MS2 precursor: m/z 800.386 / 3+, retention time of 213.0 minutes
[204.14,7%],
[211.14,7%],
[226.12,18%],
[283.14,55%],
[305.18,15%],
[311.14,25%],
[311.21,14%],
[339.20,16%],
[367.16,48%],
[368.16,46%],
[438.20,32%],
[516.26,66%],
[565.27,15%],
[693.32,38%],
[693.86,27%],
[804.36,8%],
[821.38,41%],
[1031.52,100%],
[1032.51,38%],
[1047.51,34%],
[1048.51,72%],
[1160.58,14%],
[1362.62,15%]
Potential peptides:
#1 YFGVTLENIDTDPLQQEMTGK | 0.90
PTMs: none
Molecular formula: C105H163N25O37S
Monoisotopic mass: 2398.1362 Da
Share of listed intensity explained: 60%
Species: Pseudomonas putida
Peak identities:
| m/z | ion |
|---|---|
| 1031.52 | y9 |
| 516.26 | y9++ |
| 283.14 | a2 |
| 368.16 | b3 |
| 821.38 | y7 |
| 693.32 | y6 |
| 311.14 | b2 |
| 339.20 | int. PLQ |
| 565.27 | y5 |
| 1362.62 | y12 |
| 305.18 | y3 |
| 804.36 | y7-NH3 |
| 204.14 | y2 |
| 211.14 | int. PL |

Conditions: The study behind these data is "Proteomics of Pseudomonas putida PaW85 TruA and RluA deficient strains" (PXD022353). Source species: Pseudomonas putida KT2440. Experimental condition: strain: PaW85 (KT2440 isogenic); material: whole cells; genotype: rluA deletion; medium: M9 glucose + casamino acids; time: mid-log phase. The peptides result from digestion with trypsin. The mass spectrometer was LTQ Orbitrap XL.